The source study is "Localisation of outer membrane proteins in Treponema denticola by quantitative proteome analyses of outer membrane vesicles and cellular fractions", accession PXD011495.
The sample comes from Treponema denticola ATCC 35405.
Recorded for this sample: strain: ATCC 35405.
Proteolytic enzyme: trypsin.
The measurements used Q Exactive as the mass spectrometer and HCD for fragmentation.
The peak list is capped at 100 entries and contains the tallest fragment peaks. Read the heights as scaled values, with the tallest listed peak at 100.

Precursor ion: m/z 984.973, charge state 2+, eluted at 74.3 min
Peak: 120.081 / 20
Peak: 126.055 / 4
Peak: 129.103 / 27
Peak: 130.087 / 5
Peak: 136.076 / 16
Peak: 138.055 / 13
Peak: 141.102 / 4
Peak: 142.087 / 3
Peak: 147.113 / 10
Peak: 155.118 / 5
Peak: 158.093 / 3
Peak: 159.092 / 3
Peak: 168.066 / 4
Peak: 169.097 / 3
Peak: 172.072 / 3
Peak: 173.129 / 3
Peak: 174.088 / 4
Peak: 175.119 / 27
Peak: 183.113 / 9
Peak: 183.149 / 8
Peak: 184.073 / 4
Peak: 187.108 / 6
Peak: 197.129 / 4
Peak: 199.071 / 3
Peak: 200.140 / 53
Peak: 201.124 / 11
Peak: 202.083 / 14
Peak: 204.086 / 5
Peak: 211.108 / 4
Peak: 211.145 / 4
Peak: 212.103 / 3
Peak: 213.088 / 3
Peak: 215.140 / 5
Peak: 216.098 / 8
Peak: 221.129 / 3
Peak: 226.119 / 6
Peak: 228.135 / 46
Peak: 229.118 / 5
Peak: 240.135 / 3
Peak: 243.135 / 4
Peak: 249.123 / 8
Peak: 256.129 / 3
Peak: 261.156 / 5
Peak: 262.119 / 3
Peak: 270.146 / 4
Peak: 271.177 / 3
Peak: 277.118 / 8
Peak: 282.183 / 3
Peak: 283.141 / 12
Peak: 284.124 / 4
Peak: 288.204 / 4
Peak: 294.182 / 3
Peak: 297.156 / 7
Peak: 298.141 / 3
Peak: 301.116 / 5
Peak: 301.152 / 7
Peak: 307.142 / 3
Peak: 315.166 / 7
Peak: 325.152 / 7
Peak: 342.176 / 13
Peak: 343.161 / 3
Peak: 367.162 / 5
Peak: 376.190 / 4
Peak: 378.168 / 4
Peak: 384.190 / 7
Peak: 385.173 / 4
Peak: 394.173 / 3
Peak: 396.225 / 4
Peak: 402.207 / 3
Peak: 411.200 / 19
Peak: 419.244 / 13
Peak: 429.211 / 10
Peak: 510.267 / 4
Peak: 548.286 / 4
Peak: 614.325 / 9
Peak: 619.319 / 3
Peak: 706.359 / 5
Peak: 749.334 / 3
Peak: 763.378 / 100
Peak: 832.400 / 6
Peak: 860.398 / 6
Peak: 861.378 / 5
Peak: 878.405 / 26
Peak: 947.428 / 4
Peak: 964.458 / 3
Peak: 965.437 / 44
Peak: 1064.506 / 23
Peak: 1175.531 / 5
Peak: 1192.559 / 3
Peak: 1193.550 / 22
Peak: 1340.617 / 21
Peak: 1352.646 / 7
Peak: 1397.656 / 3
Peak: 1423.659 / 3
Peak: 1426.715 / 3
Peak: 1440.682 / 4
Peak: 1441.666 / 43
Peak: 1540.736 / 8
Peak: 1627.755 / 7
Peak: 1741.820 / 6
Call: NINSVTFEVSN(+0.98)GSAEMLR (prob. 0.99)
Calculated monoisotopic mass: 1967.9259 Da
Intensity explained: 73%
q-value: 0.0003
Protein's organism: Treponema denticola
Stretches of unproven order: N1-I2
Fragment matches:
120.08,Imm-F
158.09,y1-NH3
169.10,internal-SV-H2O
173.13,internal-VT-CO
174.09,internal-NS-CO
175.12,y1
183.11,internal-VT-H2O
184.07,internal-NS-H2O
187.11,internal-SV
200.14,a2
201.12,internal-VT
202.08,internal-NS
211.11,b2-NH3
216.10,internal-GSA
221.13,internal-TF-CO
228.14,b2
229.12,internal-EV
249.12,internal-TF
271.18,y2-NH3
277.12,internal-FE
283.14,internal-NSV-H2O
288.20,y2
297.16,internal-INS-H2O
301.15,internal-NSV
315.17,internal-INS
325.15,b3-NH3
342.18,b3
376.19,internal-FEV
378.17,internal-TFE
411.20,b4-H2O
419.24,y3
429.21,b4
510.27,b5-H2O
548.29,y4
619.32,y5
706.36,y6
763.38,y7
860.40,y8-H2O
861.38,y8-NH3
878.41,y8
947.43,y9-H2O
965.44,y9
1064.51,y10
1175.53,y11-H2O
1193.55,y11
1340.62,y12
1423.66,y13-H2O
1441.67,y13
1540.74,y14
1627.76,y15
1741.82,y16